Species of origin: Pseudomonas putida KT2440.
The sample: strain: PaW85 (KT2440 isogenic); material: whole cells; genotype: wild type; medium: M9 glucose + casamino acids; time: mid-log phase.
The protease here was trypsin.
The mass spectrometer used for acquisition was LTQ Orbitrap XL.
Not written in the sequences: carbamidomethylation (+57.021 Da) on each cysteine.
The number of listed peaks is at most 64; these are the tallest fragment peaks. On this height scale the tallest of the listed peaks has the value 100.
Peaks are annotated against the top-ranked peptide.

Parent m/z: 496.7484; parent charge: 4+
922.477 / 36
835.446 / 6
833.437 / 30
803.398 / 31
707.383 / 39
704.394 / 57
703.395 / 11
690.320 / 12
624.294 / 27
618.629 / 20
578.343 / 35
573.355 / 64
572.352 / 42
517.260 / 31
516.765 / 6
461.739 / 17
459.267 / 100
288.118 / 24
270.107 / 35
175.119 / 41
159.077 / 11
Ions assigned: 175.119 y1; 461.739 y7++; 516.765 y8-H2O++; 517.260 y8-NH3++; 578.343 y4; 624.294 y14+++; 707.383 y5; 803.398 b6; 835.446 y6; 922.477 y7
Best hit: LQRFEEMQSQEFQKR 0.99
Modifications: none | Chemical formula: C85H134N26O27S | Monoisotopic mass: 1982.9632 Da | Error: +0.6 ppm | Bond coverage: 7 of 14 | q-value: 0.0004 | Taxon: Pseudomonas putida | Stretches of unproven order: Q2-E6, M7-Q8, F12-K14